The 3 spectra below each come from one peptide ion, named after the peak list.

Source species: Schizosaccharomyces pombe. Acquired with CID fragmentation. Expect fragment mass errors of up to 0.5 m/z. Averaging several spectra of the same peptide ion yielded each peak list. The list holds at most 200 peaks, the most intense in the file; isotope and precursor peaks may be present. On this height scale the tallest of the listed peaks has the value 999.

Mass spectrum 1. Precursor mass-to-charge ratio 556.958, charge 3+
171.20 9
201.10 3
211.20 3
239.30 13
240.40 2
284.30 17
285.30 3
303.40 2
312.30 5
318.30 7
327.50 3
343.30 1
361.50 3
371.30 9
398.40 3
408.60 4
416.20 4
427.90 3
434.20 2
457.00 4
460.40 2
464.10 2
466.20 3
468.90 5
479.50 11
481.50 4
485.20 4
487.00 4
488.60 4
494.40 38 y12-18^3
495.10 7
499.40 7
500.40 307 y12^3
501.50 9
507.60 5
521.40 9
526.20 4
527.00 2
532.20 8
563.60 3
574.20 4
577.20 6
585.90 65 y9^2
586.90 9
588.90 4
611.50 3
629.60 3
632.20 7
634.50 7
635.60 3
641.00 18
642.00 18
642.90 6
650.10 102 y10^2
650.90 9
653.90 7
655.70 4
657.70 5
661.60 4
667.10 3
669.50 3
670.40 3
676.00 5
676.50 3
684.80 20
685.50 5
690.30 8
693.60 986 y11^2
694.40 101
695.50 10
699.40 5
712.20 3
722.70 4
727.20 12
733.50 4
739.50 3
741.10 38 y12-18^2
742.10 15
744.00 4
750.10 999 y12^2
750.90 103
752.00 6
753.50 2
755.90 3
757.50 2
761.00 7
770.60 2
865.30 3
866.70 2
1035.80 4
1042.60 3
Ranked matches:
  GLISQEEYDAFIRK	90%
Elemental formula: C75H117N19O24
Calculated mass: 1667.8519 Da
Protein match: Probable 5-methyltetrahydropteroyltriglutamate--homocysteine methyltransferase (met26, Q9UT19)
Order taken from the database: G1-L2, E6-K14

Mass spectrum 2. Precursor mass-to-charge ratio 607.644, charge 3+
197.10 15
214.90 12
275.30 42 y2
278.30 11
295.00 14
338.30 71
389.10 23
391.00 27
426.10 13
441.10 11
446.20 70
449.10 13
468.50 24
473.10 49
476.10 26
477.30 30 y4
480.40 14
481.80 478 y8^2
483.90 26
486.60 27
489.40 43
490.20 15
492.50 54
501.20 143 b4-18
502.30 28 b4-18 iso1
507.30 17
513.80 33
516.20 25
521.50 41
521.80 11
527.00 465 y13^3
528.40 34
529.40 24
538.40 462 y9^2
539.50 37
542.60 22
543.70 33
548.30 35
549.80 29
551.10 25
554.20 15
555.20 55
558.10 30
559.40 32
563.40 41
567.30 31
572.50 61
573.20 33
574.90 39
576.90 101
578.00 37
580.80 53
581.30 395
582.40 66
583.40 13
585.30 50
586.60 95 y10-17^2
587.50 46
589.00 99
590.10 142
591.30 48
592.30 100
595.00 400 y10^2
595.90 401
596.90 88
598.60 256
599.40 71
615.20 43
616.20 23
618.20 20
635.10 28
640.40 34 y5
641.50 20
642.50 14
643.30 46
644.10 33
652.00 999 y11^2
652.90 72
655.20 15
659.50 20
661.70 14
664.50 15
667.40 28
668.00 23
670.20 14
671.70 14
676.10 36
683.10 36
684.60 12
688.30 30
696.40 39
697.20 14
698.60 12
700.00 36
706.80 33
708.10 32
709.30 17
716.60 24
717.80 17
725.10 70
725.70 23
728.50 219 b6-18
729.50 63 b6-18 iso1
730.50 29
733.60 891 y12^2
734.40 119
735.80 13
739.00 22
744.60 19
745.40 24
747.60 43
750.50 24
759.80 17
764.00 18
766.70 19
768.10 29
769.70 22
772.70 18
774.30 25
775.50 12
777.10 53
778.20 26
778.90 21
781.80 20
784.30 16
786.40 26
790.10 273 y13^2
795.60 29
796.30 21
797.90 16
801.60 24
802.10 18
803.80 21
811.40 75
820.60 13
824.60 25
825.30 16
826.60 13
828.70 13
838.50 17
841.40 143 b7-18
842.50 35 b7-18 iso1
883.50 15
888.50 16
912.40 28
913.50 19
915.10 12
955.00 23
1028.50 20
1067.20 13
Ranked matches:
  ELLYNIIANHYSDQK	99%
Elemental formula: C82H125N21O26
Calculated mass: 1819.9105 Da
Protein match: COPII coat assembly protein sec16 (sec16, O14029)
Order taken from the database: E1-L2, A8-H10, S12-D13, Q14-K15

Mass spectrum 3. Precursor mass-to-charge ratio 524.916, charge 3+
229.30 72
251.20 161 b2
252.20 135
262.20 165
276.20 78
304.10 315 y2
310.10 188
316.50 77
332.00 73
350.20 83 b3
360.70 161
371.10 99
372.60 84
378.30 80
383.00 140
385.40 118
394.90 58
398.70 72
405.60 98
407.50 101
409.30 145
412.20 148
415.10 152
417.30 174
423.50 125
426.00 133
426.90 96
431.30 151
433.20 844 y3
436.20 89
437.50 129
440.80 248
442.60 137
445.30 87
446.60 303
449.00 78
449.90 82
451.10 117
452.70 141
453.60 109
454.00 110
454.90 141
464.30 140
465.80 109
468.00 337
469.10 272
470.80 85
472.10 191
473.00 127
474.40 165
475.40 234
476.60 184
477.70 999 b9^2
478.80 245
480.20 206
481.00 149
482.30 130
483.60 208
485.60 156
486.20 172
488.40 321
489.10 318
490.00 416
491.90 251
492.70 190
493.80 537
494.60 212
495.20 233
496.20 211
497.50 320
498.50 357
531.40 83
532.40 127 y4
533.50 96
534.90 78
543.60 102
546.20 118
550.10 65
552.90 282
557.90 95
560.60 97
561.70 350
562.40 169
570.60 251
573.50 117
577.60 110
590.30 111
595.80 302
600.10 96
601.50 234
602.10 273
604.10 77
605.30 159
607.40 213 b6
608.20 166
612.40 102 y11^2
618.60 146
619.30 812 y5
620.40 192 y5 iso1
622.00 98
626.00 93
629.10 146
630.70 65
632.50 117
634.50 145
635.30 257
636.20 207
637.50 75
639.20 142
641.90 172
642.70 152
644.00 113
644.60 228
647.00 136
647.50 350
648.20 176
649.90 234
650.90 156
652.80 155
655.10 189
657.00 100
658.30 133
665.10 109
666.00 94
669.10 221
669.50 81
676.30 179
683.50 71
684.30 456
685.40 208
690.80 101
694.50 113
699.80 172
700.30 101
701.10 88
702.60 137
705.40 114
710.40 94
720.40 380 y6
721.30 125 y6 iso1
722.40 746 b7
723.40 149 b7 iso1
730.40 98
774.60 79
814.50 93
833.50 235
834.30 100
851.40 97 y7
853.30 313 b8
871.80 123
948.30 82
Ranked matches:
  HIVEGADMTSVEER	99%
Elemental formula: C64H105N19O25S
Calculated mass: 1571.7250 Da
Protein match: ATP-dependent RNA helicase ded1 (ded1, O13370)
Order taken from the database: H1-I2, E4-A6, E13-R14